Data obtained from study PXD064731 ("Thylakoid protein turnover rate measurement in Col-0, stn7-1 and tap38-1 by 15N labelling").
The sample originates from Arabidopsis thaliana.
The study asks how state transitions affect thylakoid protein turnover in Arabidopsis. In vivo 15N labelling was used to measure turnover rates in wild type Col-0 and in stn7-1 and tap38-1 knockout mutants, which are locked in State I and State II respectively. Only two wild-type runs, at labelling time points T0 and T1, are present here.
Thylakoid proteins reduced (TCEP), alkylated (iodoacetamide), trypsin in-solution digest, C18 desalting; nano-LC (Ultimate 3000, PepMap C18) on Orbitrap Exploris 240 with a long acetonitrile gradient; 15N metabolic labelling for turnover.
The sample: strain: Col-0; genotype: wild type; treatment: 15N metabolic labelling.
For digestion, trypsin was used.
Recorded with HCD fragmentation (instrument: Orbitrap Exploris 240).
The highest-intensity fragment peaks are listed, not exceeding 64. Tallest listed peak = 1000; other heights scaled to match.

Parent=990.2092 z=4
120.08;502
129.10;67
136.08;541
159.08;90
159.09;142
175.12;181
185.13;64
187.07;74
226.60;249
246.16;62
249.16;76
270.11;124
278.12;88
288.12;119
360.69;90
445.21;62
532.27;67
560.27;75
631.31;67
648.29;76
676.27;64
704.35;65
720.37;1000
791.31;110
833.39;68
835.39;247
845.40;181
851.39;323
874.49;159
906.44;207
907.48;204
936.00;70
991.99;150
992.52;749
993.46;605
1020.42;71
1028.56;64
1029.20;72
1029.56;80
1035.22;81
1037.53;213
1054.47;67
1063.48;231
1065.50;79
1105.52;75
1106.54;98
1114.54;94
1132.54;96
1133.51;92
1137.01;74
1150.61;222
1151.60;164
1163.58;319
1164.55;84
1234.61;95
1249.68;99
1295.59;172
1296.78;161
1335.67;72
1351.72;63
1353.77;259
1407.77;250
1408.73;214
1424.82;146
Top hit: YLGPFSGESPSYLTGEFPGDYGWDTAGLSADPETFAR [good]
Calculated mass: 3956.7693 Da
Intensity explained: 51%
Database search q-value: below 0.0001
Measured neutral mass: 3956.808 Da
Residues whose order the peaks leave open: Y1-E8, S9-E16, P18-D24, P32-F35
Interpreted peaks:
175.12,y1
246.16,y2
720.37,y6
360.69,y6^2
835.39,y7
906.44,y8
993.46,y9
1106.54,y10
1163.58,y11
1234.61,y12
1335.67,y13
1063.48,y20^2
1137.01,y21^2
851.39,b8
445.21,y8-NH3^2
1054.47,y20-H2O^2
833.39,b8-H2O
249.16,a2
159.08,int. TG
187.07,int. GE
270.11,int. PGD
288.12,int. TGE
676.27,int. PGDYGW
120.08,imm(F)
136.08,imm(Y)
159.09,imm(W)